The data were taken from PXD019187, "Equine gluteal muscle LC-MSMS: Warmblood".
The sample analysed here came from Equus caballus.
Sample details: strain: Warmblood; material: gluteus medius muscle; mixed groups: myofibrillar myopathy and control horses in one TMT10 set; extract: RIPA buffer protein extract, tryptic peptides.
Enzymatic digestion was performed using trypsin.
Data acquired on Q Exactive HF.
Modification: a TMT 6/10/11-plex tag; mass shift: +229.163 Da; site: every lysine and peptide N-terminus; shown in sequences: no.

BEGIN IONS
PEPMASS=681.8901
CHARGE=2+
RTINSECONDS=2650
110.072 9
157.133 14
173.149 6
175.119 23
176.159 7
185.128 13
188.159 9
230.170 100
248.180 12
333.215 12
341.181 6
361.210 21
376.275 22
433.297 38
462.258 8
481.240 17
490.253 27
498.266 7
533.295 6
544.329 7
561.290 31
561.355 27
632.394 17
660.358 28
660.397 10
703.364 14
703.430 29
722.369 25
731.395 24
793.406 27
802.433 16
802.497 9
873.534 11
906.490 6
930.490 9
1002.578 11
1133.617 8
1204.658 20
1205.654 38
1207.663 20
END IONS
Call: MEAVAAQGK
Probability: 0.99
Alternatives: none in contention
Modifications: only the fixed ones; Elemental formula: C53[13C]8H105N13[15N]2O17S; Theoretical neutral mass: 1361.7743 Da; Termini: one end was not made by the enzyme
Fragment ions: 230.170 [whole tag]; 333.215 [a1]; 361.210 [b1]; 376.275 [y1]; 433.297 [y2]; 462.258 [a2]; 490.253 [b2]; 533.295 [a3]; 544.329 [y3-NH3]; 561.290 [b3]; 561.355 [y3]; 632.394 [y4]; 660.358 [b4]; 703.430 [y5]; 731.395 [b5]; 802.433 [b6]; 802.497 [y6]; 873.534 [y7]; 930.490 [b7]; 1002.578 [y8]